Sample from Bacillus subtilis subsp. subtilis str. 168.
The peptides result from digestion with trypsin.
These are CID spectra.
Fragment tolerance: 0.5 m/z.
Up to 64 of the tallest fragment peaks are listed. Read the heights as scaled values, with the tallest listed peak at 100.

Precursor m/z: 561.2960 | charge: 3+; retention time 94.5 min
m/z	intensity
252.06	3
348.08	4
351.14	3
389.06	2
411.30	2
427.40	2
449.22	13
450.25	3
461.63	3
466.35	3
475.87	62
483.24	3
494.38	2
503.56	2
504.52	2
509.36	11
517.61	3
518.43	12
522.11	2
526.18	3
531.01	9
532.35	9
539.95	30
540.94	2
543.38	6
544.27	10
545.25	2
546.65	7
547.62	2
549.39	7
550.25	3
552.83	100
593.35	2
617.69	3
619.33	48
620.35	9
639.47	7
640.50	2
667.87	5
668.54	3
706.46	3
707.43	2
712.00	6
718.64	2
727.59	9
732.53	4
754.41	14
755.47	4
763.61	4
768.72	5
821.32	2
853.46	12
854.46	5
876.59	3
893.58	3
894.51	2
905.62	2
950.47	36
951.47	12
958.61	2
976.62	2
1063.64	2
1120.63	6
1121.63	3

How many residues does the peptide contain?
Residues: 15.

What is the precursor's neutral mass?
From (m/z − 1.00728) × 3 we get 1680.866 Da.

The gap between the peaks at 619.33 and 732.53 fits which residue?
gap=113.20; residue=leucine or isoleucine (L/I); residue mass=113.08

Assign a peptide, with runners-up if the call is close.
1. (cam)-VAEHVLDEIGITSNK (probable, 85%)

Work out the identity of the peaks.
- y3, 348.08
- b7++, 411.30
- y4, 449.22
- y4 13C, 450.25
- b8++, 475.87
- b4, 494.38
- y14+++, 509.36
- b9++, 532.35
- y5-H2O, 544.27
- b5, 593.35
- y6, 619.33
- y6 13C, 620.35
- b12++, 667.87
- b6, 706.46
- y13++, 727.59
- y7, 732.53
- y14-H2O++, 754.41
- y14++, 763.61
- b7, 821.32
- b8, 950.47
- b8 13C, 951.47
- y9, 976.62
- b9, 1063.64
- b10, 1120.63
- b10 13C, 1121.63

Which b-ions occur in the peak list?
b4, b5, b6, b7, b8, b9, b10 and b12.

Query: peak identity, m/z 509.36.
m/z 509.36 is assigned as y14+++, that is, the last 14 residues (AEHVLDEIGITSNK), charge 3+.

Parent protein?
Serine hydroxymethyltransferase (glyA, P39148), residues 326 to 340.